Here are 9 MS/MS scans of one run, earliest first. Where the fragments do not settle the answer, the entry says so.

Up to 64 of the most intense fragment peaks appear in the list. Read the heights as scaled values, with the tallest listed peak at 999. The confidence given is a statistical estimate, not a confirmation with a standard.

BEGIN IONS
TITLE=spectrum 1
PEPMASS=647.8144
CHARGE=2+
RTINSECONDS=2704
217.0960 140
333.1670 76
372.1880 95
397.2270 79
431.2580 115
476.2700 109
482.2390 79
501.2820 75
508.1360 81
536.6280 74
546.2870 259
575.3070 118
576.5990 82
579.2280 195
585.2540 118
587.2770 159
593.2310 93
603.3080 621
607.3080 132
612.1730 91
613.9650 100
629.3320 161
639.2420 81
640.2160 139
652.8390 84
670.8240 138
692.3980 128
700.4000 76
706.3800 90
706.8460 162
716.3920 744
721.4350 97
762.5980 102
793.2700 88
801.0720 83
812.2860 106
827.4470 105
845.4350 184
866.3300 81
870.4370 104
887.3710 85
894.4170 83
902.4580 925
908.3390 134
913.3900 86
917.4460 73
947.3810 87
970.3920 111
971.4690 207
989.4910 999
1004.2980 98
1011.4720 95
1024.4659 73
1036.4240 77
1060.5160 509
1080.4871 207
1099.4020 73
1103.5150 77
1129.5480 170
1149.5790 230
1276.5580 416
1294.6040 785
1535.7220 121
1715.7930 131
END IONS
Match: FSASGELGN[Deamidated]GNIK (secure)
Monoisotopic mass: 1293.6201 Da | Error: -4.5 ppm | Intensity explained: 42% | Backbone bonds with an ion: 8 of 12 | Source protein: Proliferating cell nuclear antigen (PCNA, P12004) | Observed mass: 1293.614 Da | Residues whose order the peaks leave open: F1-S2, G10-K13
Peak assignments: 431.2580 -> y4; 546.2870 -> y5 +N[Deamidated]; 603.3080 -> y6 +G; 716.3920 -> y7 +L; 845.4350 -> y8 +E; 902.4580 -> y9 +G; 989.4910 -> y10 +S; 1060.5160 -> y11 +A; 971.4690 -> y10-H2O; 1129.5480 -> y12-H2O; 217.0960 -> b2-H2O

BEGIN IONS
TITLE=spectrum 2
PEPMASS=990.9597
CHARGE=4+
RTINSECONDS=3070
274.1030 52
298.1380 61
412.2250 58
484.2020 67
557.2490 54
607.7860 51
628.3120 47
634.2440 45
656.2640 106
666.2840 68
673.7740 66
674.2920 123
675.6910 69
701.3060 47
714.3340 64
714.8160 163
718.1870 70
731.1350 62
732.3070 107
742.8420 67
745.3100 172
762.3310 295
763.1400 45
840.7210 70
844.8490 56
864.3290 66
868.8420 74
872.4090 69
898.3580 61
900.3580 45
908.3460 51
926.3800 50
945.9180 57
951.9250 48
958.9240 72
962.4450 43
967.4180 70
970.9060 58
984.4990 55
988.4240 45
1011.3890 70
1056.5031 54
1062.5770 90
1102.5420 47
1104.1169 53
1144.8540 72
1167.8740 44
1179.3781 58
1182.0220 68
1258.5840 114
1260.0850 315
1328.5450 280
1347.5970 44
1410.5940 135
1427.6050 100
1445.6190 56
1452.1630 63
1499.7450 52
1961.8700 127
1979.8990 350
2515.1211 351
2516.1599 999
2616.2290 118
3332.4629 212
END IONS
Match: no peptide assigned
Observed mass: 3959.810 Da

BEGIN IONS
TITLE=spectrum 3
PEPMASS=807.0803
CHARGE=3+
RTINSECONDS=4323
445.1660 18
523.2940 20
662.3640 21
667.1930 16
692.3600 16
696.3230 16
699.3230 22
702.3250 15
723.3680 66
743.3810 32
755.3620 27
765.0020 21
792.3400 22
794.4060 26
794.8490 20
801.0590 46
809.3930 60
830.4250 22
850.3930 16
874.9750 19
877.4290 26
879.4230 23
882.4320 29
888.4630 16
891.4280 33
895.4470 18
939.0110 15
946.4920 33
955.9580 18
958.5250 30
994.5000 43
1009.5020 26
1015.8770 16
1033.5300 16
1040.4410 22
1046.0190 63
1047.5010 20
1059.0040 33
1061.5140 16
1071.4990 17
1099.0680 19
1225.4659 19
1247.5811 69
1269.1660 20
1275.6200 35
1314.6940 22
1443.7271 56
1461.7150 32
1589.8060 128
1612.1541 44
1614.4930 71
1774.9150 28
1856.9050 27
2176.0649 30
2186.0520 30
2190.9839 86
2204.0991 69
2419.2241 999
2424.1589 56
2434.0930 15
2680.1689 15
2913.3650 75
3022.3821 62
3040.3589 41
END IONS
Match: SKLDAEVSKW[Oxidation]DDSGNDIIVLAK (outside chance)
Observed mass: 2418.219 Da
Peak assignments: 1461.7150 -> y13; 1589.8060 -> y14 +K; 888.4630 -> y16 2+ +VS; 1046.0190 -> y19 2+ +DAE; 2204.0991 -> y20 +L; 743.3810 -> b7; 830.4250 -> b8 +S; 958.5250 -> b9 +K; 1275.6200 -> b11 +W[Oxidation]D; 1443.7271 -> y13-H2O; 2419.2241 -> prec

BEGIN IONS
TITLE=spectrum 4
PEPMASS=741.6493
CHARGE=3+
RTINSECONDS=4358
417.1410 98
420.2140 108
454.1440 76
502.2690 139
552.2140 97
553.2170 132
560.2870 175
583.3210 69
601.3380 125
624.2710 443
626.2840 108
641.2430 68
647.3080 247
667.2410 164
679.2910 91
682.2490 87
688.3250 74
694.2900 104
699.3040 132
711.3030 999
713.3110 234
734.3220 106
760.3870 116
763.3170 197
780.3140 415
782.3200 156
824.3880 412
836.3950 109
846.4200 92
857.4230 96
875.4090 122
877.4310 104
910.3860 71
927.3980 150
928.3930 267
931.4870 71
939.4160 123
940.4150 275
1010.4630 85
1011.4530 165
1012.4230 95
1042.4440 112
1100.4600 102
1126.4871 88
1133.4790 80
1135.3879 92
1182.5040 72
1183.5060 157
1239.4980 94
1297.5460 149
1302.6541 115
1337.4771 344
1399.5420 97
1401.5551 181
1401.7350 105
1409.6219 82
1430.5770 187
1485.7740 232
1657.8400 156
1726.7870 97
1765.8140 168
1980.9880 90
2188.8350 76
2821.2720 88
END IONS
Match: TMGM[Dioxidation]VDIFNGDADLSGM[Oxidation]TGSR (uncertain) / TM[Dioxidation]GMVDIFNGDADLSGM[Oxidation]TGSR (outside chance)
The doubt is over which residue is modified.
Source protein: Serpin B3 (SERPINB3, P29508) | Observed mass: 2221.926 Da
Peak assignments (first sequence): 420.2140 -> y4; 624.2710 -> y6 +GM[Oxidation]; 711.3030 -> y7 +S; 824.3880 -> y8 +L; 939.4160 -> y9 +D; 1010.4630 -> y10 +A; 1182.5040 -> y12 +GD; 552.2140 -> b5; 667.2410 -> b6 +D; 780.3140 -> b7 +I; 927.3980 -> b8 +F; 1399.5420 -> b13; 647.3080 -> y7-CH4SO; 694.2900 -> y7-NH3; 760.3870 -> y8-CH4SO; 713.3110 -> y14-H2O 2+

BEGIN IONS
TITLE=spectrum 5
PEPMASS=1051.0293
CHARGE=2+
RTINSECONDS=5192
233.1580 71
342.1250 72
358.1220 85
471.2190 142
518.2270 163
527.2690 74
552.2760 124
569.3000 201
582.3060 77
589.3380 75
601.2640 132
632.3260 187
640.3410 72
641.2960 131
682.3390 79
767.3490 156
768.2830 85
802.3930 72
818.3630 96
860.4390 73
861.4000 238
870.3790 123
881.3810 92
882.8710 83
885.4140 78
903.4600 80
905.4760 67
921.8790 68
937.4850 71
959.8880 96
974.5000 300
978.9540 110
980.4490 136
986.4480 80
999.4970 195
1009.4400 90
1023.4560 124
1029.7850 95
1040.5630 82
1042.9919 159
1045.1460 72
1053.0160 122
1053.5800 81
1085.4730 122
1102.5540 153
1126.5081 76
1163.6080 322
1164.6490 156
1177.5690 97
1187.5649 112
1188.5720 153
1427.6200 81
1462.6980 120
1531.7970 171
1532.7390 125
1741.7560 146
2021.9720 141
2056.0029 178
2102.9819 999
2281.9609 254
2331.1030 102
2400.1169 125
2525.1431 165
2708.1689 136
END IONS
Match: N[Deamidated]NQLVAGYLQGPNVNLEEK (uncertain) / NN[Deamidated]QLVAGYLQGPNVNLEEK (outside chance)
The doubt is over which residue is modified.
Observed mass: 2100.044 Da
Peak assignments (first sequence): 632.3260 -> y5; 999.4970 -> y9; 1531.7970 -> y14; 471.2190 -> b4; 861.4000 -> b8; 974.5000 -> b9 +L; 1102.5540 -> b10 +Q; 552.2760 -> b5-H2O

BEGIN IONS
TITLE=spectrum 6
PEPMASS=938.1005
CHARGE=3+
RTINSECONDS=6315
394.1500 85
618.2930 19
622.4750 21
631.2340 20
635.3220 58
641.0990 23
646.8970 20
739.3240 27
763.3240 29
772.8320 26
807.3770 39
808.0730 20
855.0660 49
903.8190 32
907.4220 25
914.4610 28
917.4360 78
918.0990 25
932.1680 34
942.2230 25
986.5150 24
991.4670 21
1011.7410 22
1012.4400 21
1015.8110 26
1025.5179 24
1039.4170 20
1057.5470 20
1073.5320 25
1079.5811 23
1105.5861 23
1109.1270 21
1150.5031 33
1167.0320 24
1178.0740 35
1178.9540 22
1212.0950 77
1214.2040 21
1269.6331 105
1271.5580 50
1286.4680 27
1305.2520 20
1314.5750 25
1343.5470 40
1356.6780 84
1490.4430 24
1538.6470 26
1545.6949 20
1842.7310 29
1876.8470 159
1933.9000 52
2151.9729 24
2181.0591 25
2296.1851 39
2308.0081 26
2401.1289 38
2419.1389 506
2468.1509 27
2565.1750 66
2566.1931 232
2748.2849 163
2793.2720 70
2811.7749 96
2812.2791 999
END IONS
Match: M[Dioxidation]VMPSWFDLM[Oxidation]GLSPDAPEDEAGIKK (outside chance) / MVM[Dioxidation]PSWFDLM[Oxidation]GLSPDAPEDEAGIKK (outside chance) / M[Dioxidation]VMPSW[Oxidation]FDLMGLSPDAPEDEAGIKK (outside chance)
The doubt is over which residue is modified.
Observed mass: 2811.280 Da
Peak assignments (first sequence): 986.5150 -> y9; 1057.5470 -> y10 +A; 1269.6331 -> y12 +PD; 635.3220 -> y12 2+; 1356.6780 -> y13 +S; 2419.1389 -> y22; 394.1500 -> b3 +M[Dioxidation]VM; 1343.5470 -> b11; 2401.1289 -> y22-H2O; 2812.2791 -> prec

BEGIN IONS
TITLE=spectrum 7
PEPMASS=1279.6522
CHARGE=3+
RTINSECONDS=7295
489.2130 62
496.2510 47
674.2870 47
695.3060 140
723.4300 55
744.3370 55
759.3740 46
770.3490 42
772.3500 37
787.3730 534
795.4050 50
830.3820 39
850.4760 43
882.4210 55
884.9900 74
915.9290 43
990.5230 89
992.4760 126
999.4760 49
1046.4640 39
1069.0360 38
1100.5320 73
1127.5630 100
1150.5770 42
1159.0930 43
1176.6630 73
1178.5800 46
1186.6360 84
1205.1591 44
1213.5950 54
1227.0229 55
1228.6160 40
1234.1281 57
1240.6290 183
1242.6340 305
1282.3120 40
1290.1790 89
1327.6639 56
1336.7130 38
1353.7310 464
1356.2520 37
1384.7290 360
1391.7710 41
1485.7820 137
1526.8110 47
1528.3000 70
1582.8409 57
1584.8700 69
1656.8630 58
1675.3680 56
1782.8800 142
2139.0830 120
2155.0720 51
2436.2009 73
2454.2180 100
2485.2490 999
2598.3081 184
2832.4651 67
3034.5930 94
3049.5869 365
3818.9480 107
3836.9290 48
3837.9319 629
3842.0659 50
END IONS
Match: unidentified
Observed mass: 3835.935 Da

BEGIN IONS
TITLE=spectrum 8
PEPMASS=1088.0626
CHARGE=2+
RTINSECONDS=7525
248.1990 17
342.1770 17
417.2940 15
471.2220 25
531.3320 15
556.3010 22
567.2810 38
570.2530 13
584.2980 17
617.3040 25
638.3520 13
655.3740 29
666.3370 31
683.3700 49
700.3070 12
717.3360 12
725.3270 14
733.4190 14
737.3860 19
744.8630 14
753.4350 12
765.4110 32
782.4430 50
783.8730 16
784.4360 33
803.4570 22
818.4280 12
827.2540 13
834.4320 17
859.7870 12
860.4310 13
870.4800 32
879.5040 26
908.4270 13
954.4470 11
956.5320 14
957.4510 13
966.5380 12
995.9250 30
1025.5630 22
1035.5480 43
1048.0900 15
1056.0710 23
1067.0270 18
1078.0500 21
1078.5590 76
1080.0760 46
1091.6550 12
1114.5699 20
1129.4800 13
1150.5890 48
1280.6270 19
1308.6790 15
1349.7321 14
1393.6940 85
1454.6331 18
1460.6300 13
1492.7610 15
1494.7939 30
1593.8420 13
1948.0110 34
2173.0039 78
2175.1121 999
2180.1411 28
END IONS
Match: NLGGELVVSGVDSAM[Oxidation]SLIQAAK (probable)
Monoisotopic mass: 2174.1253 Da | Error: -6.7 ppm | Intensity explained: 23% | Backbone bonds with an ion: 8 of 21 | Source protein: Catenin alpha-1 (CTNNA1, P35221) | Observed mass: 2174.111 Da | Residues whose order the peaks leave open: N1-L2, S9-V11, S13-K22
Peak assignments: 1035.5480 -> y10; 1150.5890 -> y11 +D; 1393.6940 -> y14 +SGV; 1492.7610 -> y15 +V; 1948.0110 -> y20; 342.1770 -> b4; 471.2220 -> b5 +E; 584.2980 -> b6 +L; 683.3700 -> b7 +V; 782.4430 -> b8 +V; 1025.5630 -> b11 +SGV; 567.2810 -> b6-NH3; 666.3370 -> b7-NH3; 765.4110 -> b8-NH3; 1280.6270 -> b14-H2O; 655.3740 -> a7; 1056.0710 -> prec-CH4SO 2+

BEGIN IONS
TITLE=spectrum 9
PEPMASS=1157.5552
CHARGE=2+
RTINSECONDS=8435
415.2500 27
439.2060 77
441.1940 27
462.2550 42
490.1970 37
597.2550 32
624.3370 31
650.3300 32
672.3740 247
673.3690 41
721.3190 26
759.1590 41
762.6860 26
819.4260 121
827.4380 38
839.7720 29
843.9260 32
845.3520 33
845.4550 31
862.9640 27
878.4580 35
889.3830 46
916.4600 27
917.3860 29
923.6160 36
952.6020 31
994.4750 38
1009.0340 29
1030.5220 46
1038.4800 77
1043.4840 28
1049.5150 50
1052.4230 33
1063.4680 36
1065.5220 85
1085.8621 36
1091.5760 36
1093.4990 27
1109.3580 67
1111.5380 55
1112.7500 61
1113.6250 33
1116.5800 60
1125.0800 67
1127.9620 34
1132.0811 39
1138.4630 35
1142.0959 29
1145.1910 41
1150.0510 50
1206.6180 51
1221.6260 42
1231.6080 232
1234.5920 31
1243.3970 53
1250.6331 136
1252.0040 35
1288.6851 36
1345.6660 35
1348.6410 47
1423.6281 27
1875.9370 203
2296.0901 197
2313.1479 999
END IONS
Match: unassigned
Observed mass: 2313.096 Da

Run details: The sample analysed here came from Homo sapiens. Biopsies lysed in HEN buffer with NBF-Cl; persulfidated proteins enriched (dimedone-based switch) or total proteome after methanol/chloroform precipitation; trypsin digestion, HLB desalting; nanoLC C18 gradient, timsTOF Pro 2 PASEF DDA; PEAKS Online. Conditions of this sample: material: esophageal biopsy. The proteins underwent trypsin digestion. Which instrument? timsTOF Pro 2.